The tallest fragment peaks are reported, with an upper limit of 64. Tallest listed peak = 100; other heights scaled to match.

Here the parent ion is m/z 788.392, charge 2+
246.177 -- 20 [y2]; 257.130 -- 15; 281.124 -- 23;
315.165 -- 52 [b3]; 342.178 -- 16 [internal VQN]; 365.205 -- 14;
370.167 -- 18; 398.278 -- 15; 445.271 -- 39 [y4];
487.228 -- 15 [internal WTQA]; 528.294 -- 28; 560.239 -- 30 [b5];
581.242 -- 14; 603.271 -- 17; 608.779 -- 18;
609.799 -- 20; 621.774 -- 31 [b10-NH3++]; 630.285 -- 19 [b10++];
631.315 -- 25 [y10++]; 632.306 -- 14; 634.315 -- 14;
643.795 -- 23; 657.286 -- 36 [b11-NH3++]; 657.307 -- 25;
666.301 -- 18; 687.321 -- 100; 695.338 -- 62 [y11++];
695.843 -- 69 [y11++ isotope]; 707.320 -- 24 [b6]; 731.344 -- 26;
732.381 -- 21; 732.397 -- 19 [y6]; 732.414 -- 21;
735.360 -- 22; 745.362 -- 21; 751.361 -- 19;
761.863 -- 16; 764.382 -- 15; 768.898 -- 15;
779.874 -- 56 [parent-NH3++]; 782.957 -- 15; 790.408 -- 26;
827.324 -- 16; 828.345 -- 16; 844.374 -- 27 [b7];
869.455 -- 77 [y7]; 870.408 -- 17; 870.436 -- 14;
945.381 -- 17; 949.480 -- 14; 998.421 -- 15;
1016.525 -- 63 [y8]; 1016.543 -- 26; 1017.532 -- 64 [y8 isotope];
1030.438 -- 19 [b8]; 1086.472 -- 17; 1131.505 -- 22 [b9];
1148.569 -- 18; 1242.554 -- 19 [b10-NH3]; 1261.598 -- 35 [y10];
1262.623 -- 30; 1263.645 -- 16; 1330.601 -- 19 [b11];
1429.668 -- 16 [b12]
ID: SVQNMFHWTQAVK [0.99]
Elemental formula: C71H106N20O19S; Theoretical neutral mass: 1574.7664 Da; Explained intensity: 52%; Precursor neutral mass: 1574.769 Da; Peptide ends: one end was not made by the enzyme; Order not fixed by the main ion series: S1-V2, N4-M5

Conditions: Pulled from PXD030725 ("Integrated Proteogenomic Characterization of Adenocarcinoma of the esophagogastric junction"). The sample is from Homo sapiens. Conditions of this sample: material: esophagogastric junction tissue. enzyme=trypsin. The experiment used autoflex as its mass spectrometer.